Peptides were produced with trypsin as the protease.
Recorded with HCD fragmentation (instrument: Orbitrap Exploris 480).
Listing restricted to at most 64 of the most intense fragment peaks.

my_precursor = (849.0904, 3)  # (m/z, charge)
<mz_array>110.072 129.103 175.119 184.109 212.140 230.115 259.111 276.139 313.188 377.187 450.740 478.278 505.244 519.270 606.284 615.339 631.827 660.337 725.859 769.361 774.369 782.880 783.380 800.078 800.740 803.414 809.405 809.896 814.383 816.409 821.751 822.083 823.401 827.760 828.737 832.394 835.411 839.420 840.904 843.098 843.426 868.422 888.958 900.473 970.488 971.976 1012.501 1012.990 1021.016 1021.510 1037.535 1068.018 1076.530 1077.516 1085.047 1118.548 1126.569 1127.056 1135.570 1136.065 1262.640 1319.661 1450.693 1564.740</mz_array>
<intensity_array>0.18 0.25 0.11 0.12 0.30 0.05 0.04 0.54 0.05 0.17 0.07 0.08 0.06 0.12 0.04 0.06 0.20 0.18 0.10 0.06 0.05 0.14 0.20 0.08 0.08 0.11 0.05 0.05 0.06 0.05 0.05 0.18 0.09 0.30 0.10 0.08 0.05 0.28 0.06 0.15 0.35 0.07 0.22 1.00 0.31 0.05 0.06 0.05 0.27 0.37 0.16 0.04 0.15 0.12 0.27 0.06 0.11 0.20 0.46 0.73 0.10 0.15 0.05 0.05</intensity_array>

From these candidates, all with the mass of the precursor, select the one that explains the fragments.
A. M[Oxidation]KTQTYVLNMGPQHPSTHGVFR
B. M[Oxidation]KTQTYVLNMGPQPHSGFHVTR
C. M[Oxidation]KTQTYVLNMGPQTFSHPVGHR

M[Oxidation]KTQTYVLNMGPQHPSTHGVFR, listed as A.

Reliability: near certain
Fragment matches:
175.119 y1 +R
478.278 y4 +GVF
615.339 y5 +H
803.414 y7 +ST
900.473 y8 +P
450.740 y8^2
1037.535 y9 +H
519.270 y9^2
1262.640 y11 +PQ
631.827 y11^2
1319.661 y12 +G
660.337 y12^2
1450.693 y13 +M
725.859 y13^2
1564.740 y14 +N
782.880 y14^2
839.420 y15^2 +L
888.958 y16^2 +V
970.488 y17^2 +Y
1021.016 y18^2 +T
1085.047 y19^2 +Q
1135.570 y20^2 +T
800.078 y21^3 +K
276.139 b2 +M[Oxidation]K
377.187 b3 +T
505.244 b4 +Q
606.284 b5 +T
769.361 b6 +Y
868.422 b7 +V
823.401 b14^2
774.369 y14-NH3^2
1012.501 y18-NH3^2
1076.530 y19-NH3^2
1126.569 y20-H2O^2
1127.056 y20-NH3^2
212.140 b2-CH4SO
259.111 b2-NH3
313.188 b3-CH4SO
814.383 b14-H2O^2
827.760 prec-CH4SO^3
843.098 prec-H2O^3
843.426 prec-NH3^3
230.115 int TQ
110.072 imm H
783.380 y14^2+i
1021.510 y18^2+i
1136.065 y20^2+i